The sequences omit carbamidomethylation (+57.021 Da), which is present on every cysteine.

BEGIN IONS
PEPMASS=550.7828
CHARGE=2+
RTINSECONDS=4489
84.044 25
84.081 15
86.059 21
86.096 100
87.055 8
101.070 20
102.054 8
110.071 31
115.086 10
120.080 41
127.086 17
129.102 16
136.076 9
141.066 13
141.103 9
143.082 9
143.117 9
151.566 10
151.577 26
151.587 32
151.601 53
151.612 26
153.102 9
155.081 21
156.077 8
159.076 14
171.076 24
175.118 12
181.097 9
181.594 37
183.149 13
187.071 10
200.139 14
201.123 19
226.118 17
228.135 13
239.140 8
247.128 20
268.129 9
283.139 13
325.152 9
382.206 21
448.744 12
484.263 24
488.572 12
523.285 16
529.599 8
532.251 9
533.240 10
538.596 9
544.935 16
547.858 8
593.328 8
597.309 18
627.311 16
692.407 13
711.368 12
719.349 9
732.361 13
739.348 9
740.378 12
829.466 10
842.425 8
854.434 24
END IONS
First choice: GPQVSSALNLD - 60% / other - 40%
Neutral mass: 1099.551 Da
Peak assignments:
247.128 y2
719.349 y7
155.081 b2
283.139 b3
382.206 b4
627.311 b7
854.434 b9
127.086 a2
84.044 imm Q-NH3
86.096 imm L/I
87.055 imm N
101.070 imm Q

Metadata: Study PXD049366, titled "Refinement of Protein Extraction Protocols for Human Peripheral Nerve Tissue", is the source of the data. Sample species: Homo sapiens. The sample: material: sural nerve tissue, fresh frozen; extract: 8 M urea, Bioruptor sonication. Peptides were generated by digestion with trypsin. Run on Orbitrap Eclipse, fragmented with HCD.